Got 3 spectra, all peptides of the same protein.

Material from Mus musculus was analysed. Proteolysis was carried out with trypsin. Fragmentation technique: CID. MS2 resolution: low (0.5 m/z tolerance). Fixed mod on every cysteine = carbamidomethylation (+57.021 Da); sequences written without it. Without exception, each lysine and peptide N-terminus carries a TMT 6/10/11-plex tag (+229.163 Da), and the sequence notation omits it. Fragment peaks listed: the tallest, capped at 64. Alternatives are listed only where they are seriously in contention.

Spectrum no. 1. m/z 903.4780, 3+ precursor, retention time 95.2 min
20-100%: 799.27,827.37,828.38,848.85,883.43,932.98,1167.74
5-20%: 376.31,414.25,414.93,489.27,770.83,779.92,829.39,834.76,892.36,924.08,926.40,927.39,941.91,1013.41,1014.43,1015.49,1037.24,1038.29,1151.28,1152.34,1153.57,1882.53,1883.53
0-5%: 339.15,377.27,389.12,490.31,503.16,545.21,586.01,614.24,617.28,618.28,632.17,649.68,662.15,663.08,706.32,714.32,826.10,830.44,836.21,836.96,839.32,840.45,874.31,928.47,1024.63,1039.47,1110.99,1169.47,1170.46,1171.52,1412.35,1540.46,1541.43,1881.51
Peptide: EESSPDYNPYQGVSVPLQLK (99%)
Matched peaks: 414.25: y5²⁺ | 489.27: y2 | 490.31: y2 iso1 | 617.28: y3 | 618.28: y3 iso1 | 662.15: b4 | 663.08: b4 iso1 | 706.32: b10²⁺ | 779.92: y12²⁺ | 799.27: b12²⁺ | 827.37: y5 | 836.21: y13²⁺ | 839.32: b13-H2O²⁺ | 848.85: b13²⁺ | 874.31: b6 | 892.36: b14²⁺ | 926.40: y6 | 1013.41: y7 | 1037.24: b7 | 1151.28: b8 | 1152.34: y9-NH3 | 1169.47: y9

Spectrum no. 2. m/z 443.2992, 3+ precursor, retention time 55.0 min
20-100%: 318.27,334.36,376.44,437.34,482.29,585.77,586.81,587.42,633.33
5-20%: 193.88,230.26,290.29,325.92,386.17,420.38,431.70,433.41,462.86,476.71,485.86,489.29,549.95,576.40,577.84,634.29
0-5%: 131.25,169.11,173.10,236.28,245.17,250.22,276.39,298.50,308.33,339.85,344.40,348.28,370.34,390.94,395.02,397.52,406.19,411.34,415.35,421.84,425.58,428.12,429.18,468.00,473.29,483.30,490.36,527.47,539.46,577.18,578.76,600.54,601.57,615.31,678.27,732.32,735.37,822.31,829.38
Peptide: RIPVGSLK (99%)
Matched peaks: 348.28: b4²⁺ | 376.44: b5²⁺ or y1 | 386.17: b1 | 415.35: y6²⁺ | 420.38: b6²⁺ | 437.34: p-H2O³⁺ | 476.71: b7²⁺ | 482.29: b2-NH3 | 483.30: b2-NH3 iso1 | 489.29: y2 | 490.36: y2 iso1 | 576.40: y3 | 615.31: y4-H2O | 633.33: y4 | 634.29: y4 iso1 | 735.37: b5-NH3 | 829.38: y6

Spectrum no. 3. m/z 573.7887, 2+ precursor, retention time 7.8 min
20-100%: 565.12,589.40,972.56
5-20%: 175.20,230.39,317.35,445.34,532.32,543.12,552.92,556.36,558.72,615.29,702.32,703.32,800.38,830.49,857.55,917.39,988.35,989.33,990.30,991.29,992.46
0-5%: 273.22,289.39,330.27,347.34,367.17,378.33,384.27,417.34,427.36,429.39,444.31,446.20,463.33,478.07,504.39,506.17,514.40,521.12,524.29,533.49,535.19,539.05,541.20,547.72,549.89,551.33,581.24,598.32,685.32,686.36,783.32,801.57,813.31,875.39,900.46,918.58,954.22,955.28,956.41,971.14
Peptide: SQSGPNGDR (99%)
Matched peaks: 175.20: y1 | 289.39: a1 | 317.35: b1 | 330.27: y3-NH3 | 347.34: y3 | 417.34: a2 | 427.36: b2-H2O | 444.31: y4-NH3 | 445.34: b2 | 446.20: b2 iso1 | 504.39: a3 | 514.40: b3-H2O | 532.32: b3 | 533.49: b3 iso1 | 565.12: p-H2O²⁺ | 589.40: b4 | 598.32: y6-NH3 | 615.29: y6 | 685.32: y7-NH3 | 702.32: y7 | 703.32: y7 iso1 | 800.38: b6 | 801.57: b6 iso1 | 830.49: y8 | 857.55: b7 | 972.56: b8

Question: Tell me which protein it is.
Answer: Secretogranin-2 (Scg2, Q03517).

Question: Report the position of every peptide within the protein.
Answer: EESSPDYNPYQGVSVPLQLK (72-91), SQSGPNGDR (328-336), RIPVGSLK (568-575).

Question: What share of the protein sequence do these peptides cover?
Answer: The covered part amounts to 37 of 617 residues (6%).